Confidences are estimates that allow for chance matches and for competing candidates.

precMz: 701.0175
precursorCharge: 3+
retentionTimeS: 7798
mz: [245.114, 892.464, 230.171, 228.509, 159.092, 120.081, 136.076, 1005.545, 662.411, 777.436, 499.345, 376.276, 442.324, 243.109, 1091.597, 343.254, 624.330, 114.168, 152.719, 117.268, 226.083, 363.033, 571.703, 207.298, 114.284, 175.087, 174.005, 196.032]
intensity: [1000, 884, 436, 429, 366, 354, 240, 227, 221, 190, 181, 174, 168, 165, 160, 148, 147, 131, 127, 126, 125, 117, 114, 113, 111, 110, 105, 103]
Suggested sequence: [+229.1629]-IVGYDDLNQLFWYPE
Estimated probability: 99%
Mods: a TMT 6/10/11-plex tag on the N-terminus
Molecular formula: C98[13C]4H142N19[15N]O28
Calculated monoisotopic mass: 2100.0407 Da
Precursor mass error: -4.8 ppm
Backbone bonds with an ion: 8 of 14
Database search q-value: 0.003
Order not shown by the fragments: N8-Y13, P14-E15
Marked peaks: {"245.114": "y2", "343.254": "b1", "442.324": "b2", "499.345": "b3", "662.411": "b4", "777.436": "b5", "892.464": "b6", "1005.545": "b7", "243.109": "int. NQ", "120.081": "immonium F", "136.076": "immonium Y", "159.092": "immonium W", "230.171": "cleaved tag"}

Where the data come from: The sample comes from Saccharomyces cerevisiae. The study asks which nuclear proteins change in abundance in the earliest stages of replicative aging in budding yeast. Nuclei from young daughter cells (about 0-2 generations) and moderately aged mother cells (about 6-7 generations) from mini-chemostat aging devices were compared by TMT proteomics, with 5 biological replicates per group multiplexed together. Recorded for this sample: strain: BY4743 (diploid); material: isolated nuclei. Digested with trypsin. The peptides were measured on Q Exactive.